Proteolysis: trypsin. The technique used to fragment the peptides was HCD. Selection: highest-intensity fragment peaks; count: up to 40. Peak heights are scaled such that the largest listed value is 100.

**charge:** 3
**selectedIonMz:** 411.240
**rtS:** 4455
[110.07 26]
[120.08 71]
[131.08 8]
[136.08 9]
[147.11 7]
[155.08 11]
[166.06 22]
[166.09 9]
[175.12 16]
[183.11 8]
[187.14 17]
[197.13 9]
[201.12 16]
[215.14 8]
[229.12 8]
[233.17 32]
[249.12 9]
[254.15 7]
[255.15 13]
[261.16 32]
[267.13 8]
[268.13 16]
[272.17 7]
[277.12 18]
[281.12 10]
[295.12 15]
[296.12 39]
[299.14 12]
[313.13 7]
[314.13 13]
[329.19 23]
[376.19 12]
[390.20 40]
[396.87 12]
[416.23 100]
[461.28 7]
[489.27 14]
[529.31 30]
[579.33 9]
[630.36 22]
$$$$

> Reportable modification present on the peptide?
No, nothing to report.

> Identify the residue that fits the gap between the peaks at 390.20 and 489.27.
Delta = 99.07; match: valine (V) (residue mass 99.07).

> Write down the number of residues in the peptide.
11 amino acid residues.

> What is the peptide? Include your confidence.
LFEVITLSGPR (very high, 99%)

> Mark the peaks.
120.08: imm(F), 155.08: internal-GP, 175.12: y1, 183.11: internal-LS-H2O, 187.14: internal-IT-CO, 197.13: internal-IT-H2O, 201.12: internal-LS, 215.14: internal-IT, 229.12: internal-EV, 233.17: a2, 249.12: internal-FE-CO, 255.15: y2-NH3, 261.16: b2, 272.17: y2, 277.12: internal-FE, 329.19: y3, 376.19: internal-FEV, 390.20: b3, 416.23: y4, 461.28: a4, 489.27: b4, 529.31: y5, 630.36: y6

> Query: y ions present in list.
y1, y2, y3, y4, y5 and y6.